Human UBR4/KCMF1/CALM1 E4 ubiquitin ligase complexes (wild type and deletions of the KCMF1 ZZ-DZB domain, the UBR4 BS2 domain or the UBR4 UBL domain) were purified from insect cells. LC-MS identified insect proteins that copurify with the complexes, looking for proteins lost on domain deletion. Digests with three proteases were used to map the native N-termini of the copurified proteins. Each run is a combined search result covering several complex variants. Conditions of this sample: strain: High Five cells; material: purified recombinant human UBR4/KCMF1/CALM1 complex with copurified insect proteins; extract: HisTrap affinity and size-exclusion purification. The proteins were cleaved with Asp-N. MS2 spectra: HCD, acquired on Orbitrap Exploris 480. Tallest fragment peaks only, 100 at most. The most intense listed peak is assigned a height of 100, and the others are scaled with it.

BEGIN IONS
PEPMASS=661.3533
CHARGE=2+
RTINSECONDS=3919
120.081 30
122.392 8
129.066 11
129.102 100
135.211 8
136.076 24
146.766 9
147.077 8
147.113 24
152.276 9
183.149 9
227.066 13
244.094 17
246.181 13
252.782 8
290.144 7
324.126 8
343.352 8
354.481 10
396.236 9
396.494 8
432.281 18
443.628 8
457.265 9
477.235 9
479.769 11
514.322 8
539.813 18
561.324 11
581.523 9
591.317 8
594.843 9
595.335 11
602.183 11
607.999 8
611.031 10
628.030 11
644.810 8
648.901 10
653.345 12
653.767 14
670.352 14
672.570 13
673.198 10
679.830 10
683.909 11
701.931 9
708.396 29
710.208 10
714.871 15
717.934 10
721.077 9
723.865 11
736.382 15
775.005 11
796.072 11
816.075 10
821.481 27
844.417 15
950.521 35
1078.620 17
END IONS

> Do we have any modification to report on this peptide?
None to report.

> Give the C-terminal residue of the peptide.
Lysine (K)

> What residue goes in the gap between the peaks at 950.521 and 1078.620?
Gap of 128.099 observed, consistent with residue mass 128.095 for lysine (K).

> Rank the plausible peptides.
DQKEIFESVVK
Probability: 0.99

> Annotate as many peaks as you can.
y1: 147.113
y2: 246.181
y4: 432.281
y5: 561.324
y6: 708.396
y7: 821.481
y8: 950.521
y9: 1078.620
y9^2: 539.813
b2: 244.094
y1-H2O: 129.102
y10-H2O^2: 594.843
y10-NH3^2: 595.335
b2-NH3: 227.066
internal-IFES: 477.235
Imm-F: 120.081

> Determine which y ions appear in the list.
y1, y2, y4, y5, y6, y7, y8 and y9.

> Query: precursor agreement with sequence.
Taking 661.3535 as the calculated m/z, the error equals -0.4 ppm.

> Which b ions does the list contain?
b2.

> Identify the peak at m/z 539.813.
The ion at m/z 539.813 is y9^2, corresponding to the last 9 residues (KEIFESVVK), charge 2+.